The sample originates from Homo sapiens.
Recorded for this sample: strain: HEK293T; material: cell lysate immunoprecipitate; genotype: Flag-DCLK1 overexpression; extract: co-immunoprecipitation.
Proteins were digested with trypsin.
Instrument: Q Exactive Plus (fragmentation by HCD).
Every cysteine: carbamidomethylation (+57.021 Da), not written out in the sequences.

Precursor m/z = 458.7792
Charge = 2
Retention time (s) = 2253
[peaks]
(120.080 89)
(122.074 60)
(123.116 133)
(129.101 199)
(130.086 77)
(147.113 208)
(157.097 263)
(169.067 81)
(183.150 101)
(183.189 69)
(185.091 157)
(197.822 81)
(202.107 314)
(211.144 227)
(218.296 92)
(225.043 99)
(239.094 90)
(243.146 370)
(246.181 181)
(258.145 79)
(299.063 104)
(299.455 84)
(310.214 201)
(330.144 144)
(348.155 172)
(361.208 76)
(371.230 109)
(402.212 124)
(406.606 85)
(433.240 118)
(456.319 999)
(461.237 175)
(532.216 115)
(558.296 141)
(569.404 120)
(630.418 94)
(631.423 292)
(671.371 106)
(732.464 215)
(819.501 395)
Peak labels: y1 at 147.113, y2 at 246.181, y4 at 456.319, y5 at 569.404, y6 at 732.464, y7 at 819.501, b2 at 185.091, b3 at 348.155, b4 at 461.237, b5 at 558.296, b6 at 671.371, y1-H2O at 129.101, y1-NH3 at 130.086, b3-H2O at 330.144, a2 at 157.097, internal IP-CO at 183.150, internal IP at 211.144, internal PLV at 310.214
Top candidate: PSYIPLVK
Probability correct: 99%
Also possible: none close
Explained intensity: 60%; Protein's organism: Homo sapiens; Stretches of unproven order: none